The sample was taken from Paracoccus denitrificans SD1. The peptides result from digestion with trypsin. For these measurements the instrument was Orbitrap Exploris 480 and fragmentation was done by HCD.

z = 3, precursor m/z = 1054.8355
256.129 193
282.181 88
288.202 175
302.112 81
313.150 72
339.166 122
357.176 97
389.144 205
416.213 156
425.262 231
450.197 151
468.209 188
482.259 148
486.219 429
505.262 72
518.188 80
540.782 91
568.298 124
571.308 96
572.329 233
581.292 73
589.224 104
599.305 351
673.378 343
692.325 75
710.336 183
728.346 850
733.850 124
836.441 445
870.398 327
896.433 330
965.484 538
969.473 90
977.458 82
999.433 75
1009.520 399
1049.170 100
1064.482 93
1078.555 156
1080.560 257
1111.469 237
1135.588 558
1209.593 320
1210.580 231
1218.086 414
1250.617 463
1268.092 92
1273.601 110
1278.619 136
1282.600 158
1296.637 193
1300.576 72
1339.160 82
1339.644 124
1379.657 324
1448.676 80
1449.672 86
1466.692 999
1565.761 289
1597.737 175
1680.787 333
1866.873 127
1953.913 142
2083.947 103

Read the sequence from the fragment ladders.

Charge 3+ and m/z 1054.8355 put the neutral mass of the precursor at 3161.485 Da.

We read the y series from the C-terminus, starting from water plus a proton (19.018):
y2 288.202: +269.184 = a gap that fits L/I + R (order open)
y3 425.262: +137.060 = H
y4 572.329: +147.067 = F
y5 673.378: +101.049 = T
y6 836.441: +163.063 = Y
y7 965.484: +129.043 = E
y9 1135.588: +170.104 = a gap that fits A + V, or G + L/I (order open)
y10 1250.617: +115.029 = D
y11 1379.657: +129.040 = E
y12 1466.692: +87.035 = S
y13 1565.761: +99.069 = V
y14 1680.787: +115.026 = D
y15 1866.873: +186.086 = W
y16 1953.913: +87.040 = S
Going from the last y ion to the whole peptide (MH+): 1208.58 = residues left unassigned

We read the b series from the N-terminus, starting from a proton (1.007):
b(n) 256.129: +255.122 = residues left unassigned
b(n) 357.176: +101.047 = T
b(n) 486.219: +129.043 = E
b(n) 599.305: +113.086 = L/I
b(n) 728.346: +129.041 = E
b(n) 896.433: +168.087 = a gap that fits A + P (order open)
b(n) 1009.520: +113.087 = L/I
b(n) 1080.560: +71.040 = A
b(n) 1209.593: +129.033 = E
b(n) 1296.637: +87.044 = S
b(n) 1597.737: +301.100 = a gap that fits D + W (order open)

These steps get as far as [255.122 Da]TELE[168.087 Da]LAESWDVSED[170.104 Da]EYTFH[269.184 Da], leaving the gaps open. I and L are not distinguished.

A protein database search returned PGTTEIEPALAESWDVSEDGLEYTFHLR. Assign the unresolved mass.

255.122: PGT, 255.122 by calculation
168.087: PA, 168.090 by calculation
170.104: GL, 170.106 by calculation
269.184: LR, 269.185 by calculation
The peptide's calculated mass is 3161.483 Da.

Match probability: 99%
Peaks accounted for: 1466.692 y12 | 728.346 b7 | 1135.588 y9 | 965.484 y7 | 1250.617 y10 | 836.441 y6 | 486.219 b5 | 1218.086 y21^2 | 1009.520 b10 | 599.305 b6 | 673.378 y5 | 1680.787 y14 | 896.433 b9 | 1379.657 y11 | 1209.593 b12 | 1565.761 y13 | 1080.560 b11 | 572.329 y4 | 425.262 y3 | 389.144 int(SWD) | 256.129 b3 | 1296.637 b13 | 468.209 b5-18 | 710.336 b7-18 | 1597.737 b15 | 288.202 y2 | 1282.600 y22^2 | 482.259 int(PALAE) | 1953.913 y16 | 1278.619 b13-18 | 1866.873 y15 | 733.850 y12^2 | 568.298 y9^2 | 339.166 b4-18 | 1273.601 y22-18^2 | 357.176 b4 | 571.308 a6 | 282.181 int(PAL) | 1449.672 y12-17 | 977.458 y16^2 | 302.112 int(WD) | 518.188 int(ESWD) | 1448.676 y12-18 | 581.292 b6-18